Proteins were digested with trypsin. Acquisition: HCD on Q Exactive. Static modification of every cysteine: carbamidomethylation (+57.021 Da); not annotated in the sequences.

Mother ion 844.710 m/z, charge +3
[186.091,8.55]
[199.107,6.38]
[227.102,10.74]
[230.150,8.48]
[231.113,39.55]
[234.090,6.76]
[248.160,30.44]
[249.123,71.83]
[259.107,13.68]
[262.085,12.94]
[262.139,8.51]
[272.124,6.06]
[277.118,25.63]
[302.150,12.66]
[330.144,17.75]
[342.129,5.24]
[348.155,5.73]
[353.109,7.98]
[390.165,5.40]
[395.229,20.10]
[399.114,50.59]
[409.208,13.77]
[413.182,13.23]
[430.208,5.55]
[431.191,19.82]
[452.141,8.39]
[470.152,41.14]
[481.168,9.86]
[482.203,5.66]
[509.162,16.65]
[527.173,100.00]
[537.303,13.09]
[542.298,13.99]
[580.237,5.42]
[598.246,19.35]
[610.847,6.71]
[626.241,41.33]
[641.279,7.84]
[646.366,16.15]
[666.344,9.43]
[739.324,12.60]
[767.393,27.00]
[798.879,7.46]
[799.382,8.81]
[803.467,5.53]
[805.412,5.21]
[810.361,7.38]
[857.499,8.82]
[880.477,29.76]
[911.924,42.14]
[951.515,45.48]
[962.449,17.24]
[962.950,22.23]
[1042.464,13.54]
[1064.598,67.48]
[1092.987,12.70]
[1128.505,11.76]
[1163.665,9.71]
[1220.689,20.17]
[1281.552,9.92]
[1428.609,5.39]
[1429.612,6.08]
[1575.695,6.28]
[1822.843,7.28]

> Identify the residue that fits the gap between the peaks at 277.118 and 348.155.
Delta = 71.037; match: alanine (A) (residue mass 71.037).

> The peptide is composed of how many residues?
It has 19 residues.

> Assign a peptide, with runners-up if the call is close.
  EFATCTPEYYRWEQEFFTK (firm, 99%)

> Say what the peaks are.
y2-H2O+ (230.150), y2+ (248.160), a2+ (249.123), b2-H2O+ (259.107), b2+ (277.118), b3-H2O+ (330.144), b3+ (348.155), int PEY (390.165), y3+ (395.229), b4-H2O+ (431.191), y4+ (542.298), y11++ (798.879), y11++ 13C (799.382), y13++ (911.924), y14++ (962.449), y14++ 13C (962.950), y15++ (1042.464), y16++ (1092.987), y17++ (1128.505), y13+ (1822.843)

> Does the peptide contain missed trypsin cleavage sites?
1 skipped, after R11.

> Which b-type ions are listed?
b2 and b3.

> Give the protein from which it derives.
Leucine--tRNA ligase (leuS, B6EIN2), residues 124 to 142.

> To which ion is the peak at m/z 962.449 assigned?
m/z 962.449 is labelled y14++, which refers to the last 14 residues (TPEYYRWEQEFFTK), charge 2+.